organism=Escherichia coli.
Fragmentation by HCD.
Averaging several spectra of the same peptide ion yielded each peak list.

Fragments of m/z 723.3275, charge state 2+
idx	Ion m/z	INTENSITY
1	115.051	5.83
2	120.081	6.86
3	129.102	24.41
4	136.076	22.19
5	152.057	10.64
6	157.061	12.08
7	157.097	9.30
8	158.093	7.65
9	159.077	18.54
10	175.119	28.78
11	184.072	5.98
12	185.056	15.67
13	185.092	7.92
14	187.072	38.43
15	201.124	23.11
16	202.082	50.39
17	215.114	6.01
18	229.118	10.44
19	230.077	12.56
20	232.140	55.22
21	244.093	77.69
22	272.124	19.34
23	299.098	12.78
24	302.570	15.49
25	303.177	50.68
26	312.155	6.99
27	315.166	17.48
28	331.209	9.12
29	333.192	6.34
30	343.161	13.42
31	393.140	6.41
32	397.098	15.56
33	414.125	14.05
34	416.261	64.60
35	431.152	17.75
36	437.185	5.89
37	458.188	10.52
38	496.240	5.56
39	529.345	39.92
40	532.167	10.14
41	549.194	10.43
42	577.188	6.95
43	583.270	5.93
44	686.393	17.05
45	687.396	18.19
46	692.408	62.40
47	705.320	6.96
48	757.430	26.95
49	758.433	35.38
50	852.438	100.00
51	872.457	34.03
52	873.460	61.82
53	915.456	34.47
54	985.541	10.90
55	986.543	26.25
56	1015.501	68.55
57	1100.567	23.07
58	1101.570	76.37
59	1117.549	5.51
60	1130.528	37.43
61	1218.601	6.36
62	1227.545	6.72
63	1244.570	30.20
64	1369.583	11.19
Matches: {"SNNDYC(+57.02)YILAGR": "confident, 99%"}
Formula: C61H92N18O21S
Calculated mass: 1444.6405 Da
Backbone bonds with an ion: 10 of 11
What each peak is: 136.076 (imm Y), 158.093 (y1-NH3), 175.119 (y1), 184.072 (b2-H2O), 185.056 (b2-NH3), 202.082 (b2), 215.114 (y2-NH3), 230.077 (int. ND), 232.140 (y2), 299.098 (b3-NH3), 303.177 (y3), 393.140 (int. NDY), 414.125 (b4-NH3), 416.261 (y4), 431.152 (b4), 437.185 (int. C(+57.02)YI), 529.345 (y5), 577.188 (b5-NH3), 692.408 (y6), 852.438 (y7), 1015.501 (y8), 1130.528 (y9), 1227.545 (y10-NH3), 1244.570 (y10)